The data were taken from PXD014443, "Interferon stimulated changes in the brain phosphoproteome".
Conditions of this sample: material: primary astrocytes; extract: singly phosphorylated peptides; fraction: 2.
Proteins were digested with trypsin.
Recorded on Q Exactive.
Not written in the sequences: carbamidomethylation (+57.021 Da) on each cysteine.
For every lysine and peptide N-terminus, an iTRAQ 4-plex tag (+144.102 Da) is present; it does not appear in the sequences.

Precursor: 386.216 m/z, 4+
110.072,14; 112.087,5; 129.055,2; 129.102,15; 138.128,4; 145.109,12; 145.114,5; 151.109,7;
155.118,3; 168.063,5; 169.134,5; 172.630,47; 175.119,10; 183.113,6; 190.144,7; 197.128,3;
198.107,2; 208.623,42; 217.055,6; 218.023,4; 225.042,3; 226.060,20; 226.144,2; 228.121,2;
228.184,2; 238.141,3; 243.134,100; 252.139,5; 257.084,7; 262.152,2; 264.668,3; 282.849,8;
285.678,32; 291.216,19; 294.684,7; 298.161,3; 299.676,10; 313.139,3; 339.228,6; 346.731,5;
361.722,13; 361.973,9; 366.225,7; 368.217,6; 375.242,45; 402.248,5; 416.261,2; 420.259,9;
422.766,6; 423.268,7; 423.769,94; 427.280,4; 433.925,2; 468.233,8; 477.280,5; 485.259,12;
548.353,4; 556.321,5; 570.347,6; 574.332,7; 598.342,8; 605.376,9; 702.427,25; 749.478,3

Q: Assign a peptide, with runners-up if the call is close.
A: RDS(ph)LPGKEK (almost certain)

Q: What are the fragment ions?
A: b3-H3PO4++ = 243.134 | y5++ = 423.769 | y4++ = 375.242 | b2++ = 208.623 | y1 = 291.216 | prec-H3PO4++++ = 361.722 | b3-H3PO4 = 485.259 | whole tag = 145.109 | b4-H3PO4++ = 299.676 | y2 = 420.259 | prec-H3PO4++++ 13C = 361.973 | y5+++ = 282.849 | b4-H3PO4 = 598.342 | b1++ = 151.109 | y3++ = 346.731 | int. PGKE = 556.321 | y2-H2O = 402.248 | Imm-R-NH3 = 112.087 | int. PGK = 427.280 | y4 = 749.478

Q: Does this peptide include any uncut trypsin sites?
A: Cleavage was missed after R1 and K7, for a total of 2.

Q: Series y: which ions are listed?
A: y1, y2, y3, y4 and y5.

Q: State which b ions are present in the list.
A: b1 and b2.

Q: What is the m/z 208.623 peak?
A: m/z 208.623 is labelled b2++, which refers to the first 2 residues (RD), charge 2+.